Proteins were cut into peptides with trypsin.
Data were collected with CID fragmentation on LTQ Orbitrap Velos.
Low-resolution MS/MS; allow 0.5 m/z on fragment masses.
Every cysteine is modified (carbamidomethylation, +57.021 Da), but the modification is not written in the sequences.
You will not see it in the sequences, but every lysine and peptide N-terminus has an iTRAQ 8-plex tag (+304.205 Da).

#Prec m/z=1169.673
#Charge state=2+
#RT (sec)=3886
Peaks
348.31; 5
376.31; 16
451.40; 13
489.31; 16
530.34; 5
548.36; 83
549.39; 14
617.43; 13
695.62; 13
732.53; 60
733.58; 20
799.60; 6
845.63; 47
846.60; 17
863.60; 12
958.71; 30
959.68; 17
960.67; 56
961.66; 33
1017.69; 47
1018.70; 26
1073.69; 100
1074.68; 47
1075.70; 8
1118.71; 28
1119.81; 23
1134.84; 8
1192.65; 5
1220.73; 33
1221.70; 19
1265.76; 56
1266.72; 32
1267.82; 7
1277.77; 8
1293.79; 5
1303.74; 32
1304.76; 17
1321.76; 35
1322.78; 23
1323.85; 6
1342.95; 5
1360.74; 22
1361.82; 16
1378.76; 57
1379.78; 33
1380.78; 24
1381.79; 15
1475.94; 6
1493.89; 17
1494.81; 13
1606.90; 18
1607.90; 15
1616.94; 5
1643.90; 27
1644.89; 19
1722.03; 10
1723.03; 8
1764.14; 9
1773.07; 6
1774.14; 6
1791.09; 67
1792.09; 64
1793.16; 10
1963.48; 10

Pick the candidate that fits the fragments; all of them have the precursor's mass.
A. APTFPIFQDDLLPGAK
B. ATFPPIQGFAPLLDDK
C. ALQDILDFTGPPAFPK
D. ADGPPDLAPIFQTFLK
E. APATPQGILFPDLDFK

Answer: C (ALQDILDFTGPPAFPK). The counts of b and y ions that match are 5 for A, 5 for B, 26 for C, 5 for D and 3 for E.

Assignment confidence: good, 90%
Labelled peaks:
| m/z | ion |
|---|---|
| 348.31 | a1 |
| 376.31 | b1 |
| 451.40 | y1 |
| 489.31 | b2 |
| 530.34 | y2-H2O |
| 548.36 | y2 |
| 549.39 | y2+i |
| 617.43 | b3 |
| 695.62 | y3 |
| 732.53 | b4 |
| 733.58 | b4+i |
| 845.63 | b5 |
| 863.60 | y5 |
| 958.71 | b6 |
| 959.68 | b6+i |
| 960.67 | y6 |
| 961.66 | y6+i |
| 1017.69 | y7 |
| 1018.70 | y7+i |
| 1073.69 | b7 |
| 1074.68 | b7+i |
| 1118.71 | y8 |
| 1119.81 | y8+i |
| 1192.65 | a8 |
| 1220.73 | b8 |
| 1221.70 | b8+i |
| 1265.76 | y9 |
| 1266.72 | y9+i |
| 1293.79 | a9 |
| 1303.74 | b9-H2O |
| 1321.76 | b9 |
| 1322.78 | b9+i |
| 1360.74 | b10-H2O |
| 1378.76 | b10 |
| 1379.78 | b10+i |
| 1380.78 | y10 |
| 1381.79 | y10+i |
| 1493.89 | y11 |
| 1494.81 | y11+i |
| 1606.90 | y12 |
| 1607.90 | y12+i |
| 1643.90 | b13 |
| 1644.89 | b13+i |
| 1722.03 | y13 |
| 1723.03 | y13+i |
| 1773.07 | b14-H2O |
| 1791.09 | b14 |
| 1792.09 | b14+i |